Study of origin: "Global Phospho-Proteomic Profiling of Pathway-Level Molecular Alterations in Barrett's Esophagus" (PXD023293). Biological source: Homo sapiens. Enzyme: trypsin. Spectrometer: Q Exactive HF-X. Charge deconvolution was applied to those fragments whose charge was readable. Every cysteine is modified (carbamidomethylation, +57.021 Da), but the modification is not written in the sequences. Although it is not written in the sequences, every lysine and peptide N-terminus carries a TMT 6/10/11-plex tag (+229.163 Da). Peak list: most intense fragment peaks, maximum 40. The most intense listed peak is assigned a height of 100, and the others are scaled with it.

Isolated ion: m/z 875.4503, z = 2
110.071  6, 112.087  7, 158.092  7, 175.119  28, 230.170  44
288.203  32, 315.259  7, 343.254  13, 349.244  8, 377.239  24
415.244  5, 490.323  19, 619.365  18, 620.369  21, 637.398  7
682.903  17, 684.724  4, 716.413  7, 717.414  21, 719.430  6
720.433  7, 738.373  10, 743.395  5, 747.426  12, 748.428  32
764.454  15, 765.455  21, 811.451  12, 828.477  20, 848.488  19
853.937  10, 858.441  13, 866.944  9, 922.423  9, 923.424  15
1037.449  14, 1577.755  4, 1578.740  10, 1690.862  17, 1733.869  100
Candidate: IVRDDMLCAGNTR
Probability correct: 90%
Mods: only the fixed ones | Formula: C68[13C]4H125N22[15N]O23S2 | Theoretical neutral mass: 1748.8865 Da | Matched intensity: 26% | Cleavages seen: 4 of 12 | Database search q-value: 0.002 | Precursor neutral mass: 1748.886 Da
Assignments: 112.09 R-NH3 immonium, 158.09 y1-NH3, 175.12 y1, 230.17 cleaved tag, 315.26 a1, 343.25 b1, 811.45 b5-NH3, 828.48 b5, 866.94 parent-NH3++, 922.42 y8, 1037.45 y9